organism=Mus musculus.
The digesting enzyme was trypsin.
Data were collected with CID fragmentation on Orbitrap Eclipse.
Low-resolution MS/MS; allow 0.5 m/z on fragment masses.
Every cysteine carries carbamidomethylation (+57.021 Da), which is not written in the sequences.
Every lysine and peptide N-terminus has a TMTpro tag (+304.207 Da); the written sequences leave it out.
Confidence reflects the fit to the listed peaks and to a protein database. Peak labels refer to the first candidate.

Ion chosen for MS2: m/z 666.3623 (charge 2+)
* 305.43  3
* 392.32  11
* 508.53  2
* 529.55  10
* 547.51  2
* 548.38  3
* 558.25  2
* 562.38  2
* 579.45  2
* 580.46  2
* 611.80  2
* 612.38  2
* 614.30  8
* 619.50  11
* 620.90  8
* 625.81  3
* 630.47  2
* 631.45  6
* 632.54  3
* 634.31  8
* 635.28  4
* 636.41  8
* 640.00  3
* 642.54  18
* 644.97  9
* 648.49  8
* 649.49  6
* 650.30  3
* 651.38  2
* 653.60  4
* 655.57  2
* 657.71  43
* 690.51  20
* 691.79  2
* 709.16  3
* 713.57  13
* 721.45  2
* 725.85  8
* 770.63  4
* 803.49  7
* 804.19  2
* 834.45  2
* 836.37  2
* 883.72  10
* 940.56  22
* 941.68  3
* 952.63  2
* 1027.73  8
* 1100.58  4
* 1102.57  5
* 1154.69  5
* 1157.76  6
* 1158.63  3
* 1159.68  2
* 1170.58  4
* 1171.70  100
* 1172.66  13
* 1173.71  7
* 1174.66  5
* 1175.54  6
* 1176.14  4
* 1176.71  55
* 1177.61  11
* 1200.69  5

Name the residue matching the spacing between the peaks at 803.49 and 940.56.
The observed gap, 137.07, agrees with the residue mass of histidine (H), 137.06.

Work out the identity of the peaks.
392.32 = b1+, 529.55 = b2+, 614.30 = a3+, 619.50 = y5+, 642.54 = b3+, 657.71 = precursor-H2O++, 690.51 = y6+, 713.57 = b4+, 770.63 = b5+, 803.49 = y7+, 883.72 = b6+, 940.56 = y8+, 941.68 = y8+ isotope, 1157.76 = b8+, 1158.63 = b8+ isotope

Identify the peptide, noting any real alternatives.
1) SHIAGLCNR - confident

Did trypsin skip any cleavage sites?
None present.

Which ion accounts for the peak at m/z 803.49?
m/z 803.49 is labelled y7+, which refers to the last 7 residues (IAGLCNR), charge 1+.

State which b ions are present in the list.
b1, b2, b3, b4, b5, b6 and b8.